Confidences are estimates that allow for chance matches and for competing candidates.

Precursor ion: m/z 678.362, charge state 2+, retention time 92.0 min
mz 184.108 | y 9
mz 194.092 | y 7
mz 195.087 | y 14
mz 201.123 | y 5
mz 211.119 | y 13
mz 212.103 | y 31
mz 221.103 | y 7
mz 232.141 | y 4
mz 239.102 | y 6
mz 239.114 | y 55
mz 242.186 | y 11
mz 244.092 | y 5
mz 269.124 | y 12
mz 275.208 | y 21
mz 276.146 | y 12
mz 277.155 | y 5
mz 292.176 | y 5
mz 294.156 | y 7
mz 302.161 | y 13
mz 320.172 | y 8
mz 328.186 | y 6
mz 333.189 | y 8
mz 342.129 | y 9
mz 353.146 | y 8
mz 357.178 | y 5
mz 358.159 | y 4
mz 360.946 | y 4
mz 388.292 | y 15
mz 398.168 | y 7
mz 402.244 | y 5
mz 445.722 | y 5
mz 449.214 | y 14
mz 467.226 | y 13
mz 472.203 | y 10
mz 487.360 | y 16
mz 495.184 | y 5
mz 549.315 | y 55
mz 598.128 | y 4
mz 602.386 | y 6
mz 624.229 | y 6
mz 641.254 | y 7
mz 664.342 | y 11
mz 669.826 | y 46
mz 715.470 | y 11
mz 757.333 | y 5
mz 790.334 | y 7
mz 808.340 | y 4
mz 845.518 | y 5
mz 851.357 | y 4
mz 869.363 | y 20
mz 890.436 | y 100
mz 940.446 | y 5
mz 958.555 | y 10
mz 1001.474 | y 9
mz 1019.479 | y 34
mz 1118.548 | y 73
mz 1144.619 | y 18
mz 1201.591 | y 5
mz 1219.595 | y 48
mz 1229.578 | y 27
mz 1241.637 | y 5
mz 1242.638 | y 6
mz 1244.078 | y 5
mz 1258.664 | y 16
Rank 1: PNGENELDVLKK
Probability correct: 0.99
Modified residues: none | Theoretical neutral mass: 1354.7092 Da | Share of listed intensity explained: 27% | Cleavages seen: 9 of 11 | Protein match: DUF4295 domain-containing protein (CT1041, Q8KDK6) | Protein positions: 45-56 | Specificity: one end was not made by the enzyme
Peak identities:
184.108  a2+
194.092  b2-H2O+
212.103  b2+
269.124  b3+
275.208  y2+
328.186  int. LDV
357.178  int. NEL
358.159  int. ELD
388.292  y3+
398.168  b4+
472.203  int. NELD
487.360  y4+
495.184  b5-NH3+
602.386  y5+
624.229  b6-NH3+
641.254  b6+
715.470  y6+
851.357  b8-H2O+
869.363  b8+
958.555  y8+
1144.619  y10+
1241.637  y11-NH3+
1242.638  y11-NH3+ M+1
1258.664  y11+

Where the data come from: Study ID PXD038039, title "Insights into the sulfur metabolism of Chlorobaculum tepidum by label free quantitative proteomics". Source organism: Chlorobaculum tepidum TLS. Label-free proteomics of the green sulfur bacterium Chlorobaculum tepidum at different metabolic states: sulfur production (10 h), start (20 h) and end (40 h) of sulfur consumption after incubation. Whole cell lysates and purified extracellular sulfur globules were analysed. Sample conditions: material: whole cell lysate; time: 40 hours post incubation. Proteolysis was carried out with trypsin. Tandem mass spectra were obtained by HCD.